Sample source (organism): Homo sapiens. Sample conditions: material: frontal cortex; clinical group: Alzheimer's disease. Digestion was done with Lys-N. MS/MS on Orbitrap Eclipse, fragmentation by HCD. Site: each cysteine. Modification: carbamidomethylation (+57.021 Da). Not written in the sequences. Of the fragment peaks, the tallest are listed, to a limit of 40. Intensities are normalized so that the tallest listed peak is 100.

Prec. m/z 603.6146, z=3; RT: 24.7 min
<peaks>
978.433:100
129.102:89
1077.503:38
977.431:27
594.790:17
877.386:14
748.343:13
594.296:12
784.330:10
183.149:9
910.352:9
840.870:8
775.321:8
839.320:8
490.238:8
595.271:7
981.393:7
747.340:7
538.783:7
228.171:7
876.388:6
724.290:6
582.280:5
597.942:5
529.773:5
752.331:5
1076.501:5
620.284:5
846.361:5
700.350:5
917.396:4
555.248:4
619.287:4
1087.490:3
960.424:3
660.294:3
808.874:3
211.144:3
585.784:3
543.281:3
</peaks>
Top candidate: KLEEAEKAADESERGM(ox)
Probability correct: 0.90
Also possible: n/a
Modifications: oxidation on M16
Calculated mass: 1807.8258 Da
Precursor mass error: -2.1 ppm
Share of listed intensity explained: 20%
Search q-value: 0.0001
Neutral mass: 1807.822 Da
Peak assignments: 724.290 is y(6) | 839.320 is y(7) | 910.352 is y(8) | 981.393 is y(9) | 555.248 is y(10)²⁺ | 784.330 is y(14)²⁺ | 840.870 is y(15)²⁺ | 700.350 is b(6) | 543.281 is b(10)²⁺ | 660.294 is y(6)-CH4SO | 846.361 is y(8)-CH4SO | 917.396 is y(9)-CH4SO | 752.331 is y(14)-CH4SO²⁺ | 775.321 is y(14)-H2O²⁺ | 808.874 is y(15)-CH4SO²⁺ | 582.280 is precursor-CH4SO³⁺ | 597.942 is precursor-NH3³⁺
Likely co-fragmented peptide: KVTEQEWRE (2+, m/z 602.80): 228.171 is b(2) | 490.238 is y(3) | 619.287 is y(4) | 747.340 is y(5) | 876.388 is y(6) | 977.431 is y(7) | 1076.501 is y(8)